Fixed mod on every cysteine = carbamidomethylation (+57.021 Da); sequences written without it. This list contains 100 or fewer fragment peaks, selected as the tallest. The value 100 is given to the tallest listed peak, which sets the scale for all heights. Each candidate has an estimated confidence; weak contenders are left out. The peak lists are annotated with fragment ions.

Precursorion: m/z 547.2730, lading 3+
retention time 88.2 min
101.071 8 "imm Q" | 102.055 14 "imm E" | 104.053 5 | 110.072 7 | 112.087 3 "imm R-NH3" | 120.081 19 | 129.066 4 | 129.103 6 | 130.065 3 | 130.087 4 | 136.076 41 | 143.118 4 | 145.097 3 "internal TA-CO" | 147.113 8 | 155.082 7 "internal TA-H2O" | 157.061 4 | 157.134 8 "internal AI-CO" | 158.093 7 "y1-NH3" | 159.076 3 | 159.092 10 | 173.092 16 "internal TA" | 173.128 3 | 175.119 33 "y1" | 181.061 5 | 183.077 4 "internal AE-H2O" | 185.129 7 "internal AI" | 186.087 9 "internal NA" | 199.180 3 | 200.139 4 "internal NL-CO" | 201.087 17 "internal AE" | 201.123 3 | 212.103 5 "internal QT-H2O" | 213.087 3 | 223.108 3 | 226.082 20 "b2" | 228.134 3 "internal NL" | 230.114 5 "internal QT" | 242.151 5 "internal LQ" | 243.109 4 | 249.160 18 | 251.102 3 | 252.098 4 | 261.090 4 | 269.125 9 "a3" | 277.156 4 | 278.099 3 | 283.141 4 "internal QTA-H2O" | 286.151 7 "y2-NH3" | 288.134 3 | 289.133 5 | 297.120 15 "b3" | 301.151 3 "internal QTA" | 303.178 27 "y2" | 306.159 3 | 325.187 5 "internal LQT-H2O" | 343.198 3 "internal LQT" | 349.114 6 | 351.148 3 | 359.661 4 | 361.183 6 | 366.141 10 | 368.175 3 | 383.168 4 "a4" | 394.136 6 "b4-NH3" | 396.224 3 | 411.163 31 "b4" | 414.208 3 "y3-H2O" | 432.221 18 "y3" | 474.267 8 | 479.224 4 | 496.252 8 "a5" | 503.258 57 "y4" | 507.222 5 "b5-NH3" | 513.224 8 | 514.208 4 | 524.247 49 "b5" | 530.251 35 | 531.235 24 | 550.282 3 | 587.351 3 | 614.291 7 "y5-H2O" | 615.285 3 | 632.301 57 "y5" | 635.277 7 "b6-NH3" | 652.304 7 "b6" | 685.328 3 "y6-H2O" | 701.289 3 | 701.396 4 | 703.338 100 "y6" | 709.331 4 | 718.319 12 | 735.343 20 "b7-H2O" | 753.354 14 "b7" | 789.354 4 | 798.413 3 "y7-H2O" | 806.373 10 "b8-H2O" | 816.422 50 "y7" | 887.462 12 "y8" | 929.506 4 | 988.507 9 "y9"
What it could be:
1) [-17.0265]-QNANLQTAIAEAEQR [0.99]
Modifications: cyclisation to pyroglutamate on the N-terminus | Molecular formula: C67H110N22O26 | Calculated mass: 1638.7962 Da | Precursor mass error: +0.6 ppm | Backbone bonds with an ion: 13 of 14 | Species: Homo sapiens | Measured neutral mass: 1638.797 Da | Residues whose order the peaks leave open: Q1-N2

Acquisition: The sample was prepared from Homo sapiens. Experimental condition: material: saliva; clinical group: healthy; fraction: 2. Digestion protease: trypsin. Tandem mass spectra were obtained by HCD.